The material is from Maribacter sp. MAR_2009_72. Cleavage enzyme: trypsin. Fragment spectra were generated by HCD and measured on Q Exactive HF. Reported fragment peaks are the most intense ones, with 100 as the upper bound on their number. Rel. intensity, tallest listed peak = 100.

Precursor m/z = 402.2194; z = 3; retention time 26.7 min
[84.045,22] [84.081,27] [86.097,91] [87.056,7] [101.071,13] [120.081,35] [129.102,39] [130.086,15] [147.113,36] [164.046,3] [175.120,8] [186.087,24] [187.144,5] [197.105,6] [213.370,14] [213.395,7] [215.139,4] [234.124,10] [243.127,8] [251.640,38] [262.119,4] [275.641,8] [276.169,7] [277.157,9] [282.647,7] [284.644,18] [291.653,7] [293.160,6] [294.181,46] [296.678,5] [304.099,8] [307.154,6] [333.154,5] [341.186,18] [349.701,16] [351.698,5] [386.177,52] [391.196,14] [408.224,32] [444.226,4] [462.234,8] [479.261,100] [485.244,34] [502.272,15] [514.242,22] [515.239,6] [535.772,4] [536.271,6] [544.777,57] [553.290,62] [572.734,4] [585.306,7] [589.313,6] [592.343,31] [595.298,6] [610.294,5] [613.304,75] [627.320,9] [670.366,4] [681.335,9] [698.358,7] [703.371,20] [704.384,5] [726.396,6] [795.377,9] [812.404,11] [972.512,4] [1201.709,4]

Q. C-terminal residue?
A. Residue: lysine (K).

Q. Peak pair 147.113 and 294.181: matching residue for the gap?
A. Difference 147.068, in line with phenylalanine (F) (residue mass 147.068).

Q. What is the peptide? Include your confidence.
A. VGRGDQLANFK
Confidence: secure

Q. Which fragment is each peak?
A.
* 147.113 = y1
* 294.181 = y2
* 408.224 = y3
* 479.261 = y4
* 592.343 = y5
* 296.678 = y5++
* 553.290 = y10++
* 485.244 = b5
* 243.127 = b5++
* 613.304 = b6
* 307.154 = b6++
* 130.086 = y1-NH3
* 276.169 = y2-H2O
* 277.157 = y2-NH3
* 391.196 = y3-NH3
* 462.234 = y4-NH3
* 703.371 = y6-NH3
* 544.777 = y10-NH3++
* 234.124 = b5-H2O++
* 595.298 = b6-H2O
* 129.102 = a2
* 585.306 = a6
* 186.087 = internal AN
* 262.119 = internal NF
* 333.154 = internal ANF
* 386.177 = internal GRGD
* 84.045 = Q-NH3 immonium
* 84.081 = K-NH3 immonium
* 86.097 = L/I immonium
* 87.056 = N immonium
* 101.071 = Q immonium
* 120.081 = F immonium